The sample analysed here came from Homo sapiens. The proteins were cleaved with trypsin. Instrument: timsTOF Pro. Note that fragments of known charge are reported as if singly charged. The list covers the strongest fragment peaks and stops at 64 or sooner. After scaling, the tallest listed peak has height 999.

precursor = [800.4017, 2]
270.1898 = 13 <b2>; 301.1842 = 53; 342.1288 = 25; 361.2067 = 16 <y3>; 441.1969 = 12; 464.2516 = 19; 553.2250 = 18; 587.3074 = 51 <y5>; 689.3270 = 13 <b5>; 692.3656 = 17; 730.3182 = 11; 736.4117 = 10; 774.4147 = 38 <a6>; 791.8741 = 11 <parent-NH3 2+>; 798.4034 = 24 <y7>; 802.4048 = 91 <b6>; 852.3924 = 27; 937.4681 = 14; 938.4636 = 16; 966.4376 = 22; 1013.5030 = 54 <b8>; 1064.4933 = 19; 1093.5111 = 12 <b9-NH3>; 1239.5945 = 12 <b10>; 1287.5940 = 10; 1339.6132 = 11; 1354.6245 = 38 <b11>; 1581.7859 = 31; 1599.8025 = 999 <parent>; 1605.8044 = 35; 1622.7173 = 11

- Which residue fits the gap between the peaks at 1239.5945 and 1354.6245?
  The two peaks differ by 115.0300; this matches aspartate (D), residue mass 115.0269.

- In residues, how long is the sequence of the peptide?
  Residues: 13.

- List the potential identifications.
    RLMQC(cam)LPNPEDVK	99%

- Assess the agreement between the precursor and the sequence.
  -1.3 ppm, based on a calculated m/z of 800.4027.

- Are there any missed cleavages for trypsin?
  1 missed, following R1.

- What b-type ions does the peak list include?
  b2, b5, b6, b8, b10 and b11.

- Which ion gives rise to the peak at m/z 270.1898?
  It is b2 at m/z 270.1898: the first 2 residues (RL), charge 1+.